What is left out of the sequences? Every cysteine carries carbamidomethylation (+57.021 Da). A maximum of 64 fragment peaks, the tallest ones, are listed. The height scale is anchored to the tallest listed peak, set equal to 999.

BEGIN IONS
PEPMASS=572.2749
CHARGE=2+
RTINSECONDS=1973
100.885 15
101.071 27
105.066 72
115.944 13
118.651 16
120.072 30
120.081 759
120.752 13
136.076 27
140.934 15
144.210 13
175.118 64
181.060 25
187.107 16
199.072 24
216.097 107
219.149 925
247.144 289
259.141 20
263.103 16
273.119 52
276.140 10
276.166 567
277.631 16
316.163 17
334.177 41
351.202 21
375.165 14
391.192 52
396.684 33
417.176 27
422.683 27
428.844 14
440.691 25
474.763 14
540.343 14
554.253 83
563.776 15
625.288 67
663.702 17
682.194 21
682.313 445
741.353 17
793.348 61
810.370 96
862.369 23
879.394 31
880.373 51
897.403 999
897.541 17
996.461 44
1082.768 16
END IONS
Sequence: FVSQGAYDTR - 99%
Molecular formula: C50H74N14O17
Calculated mass: 1142.5356 Da
Mass error: -0.3 ppm
Explained intensity: 89%
Order taken from the database: F1-V2
Peak identities: 101.071 -> imm(Q), 120.081 -> imm(F), 136.076 -> imm(Y), 175.118 -> y1, 187.107 -> int(VS), 216.097 -> int(SQ), 219.149 -> a2, 247.144 -> b2, 259.141 -> y2-NH3, 273.119 -> int(SQG), 276.166 -> y2, 316.163 -> b3-H2O, 334.177 -> b3, 391.192 -> y3, 396.684 -> y7-H2O^2, 440.691 -> y8-NH3^2, 554.253 -> y4, 625.288 -> y5, 682.313 -> y6, 793.348 -> y7-NH3, 810.370 -> y7, 879.394 -> y8-H2O, 880.373 -> y8-NH3, 897.403 -> y8

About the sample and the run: Organism(s): Marchantia polymorpha. Sample conditions: run type: fraction series; material: thallus with rhizoids; pooled conditions: Tak-1, Tak-2, Mpfer-1, Mpmri-1; extract: strong cation exchange fractionation; fraction: SCX fraction 5. Proteins were proteolysed with trypsin. The instrument in this experiment was Q Exactive Plus; ions were fragmented by HCD.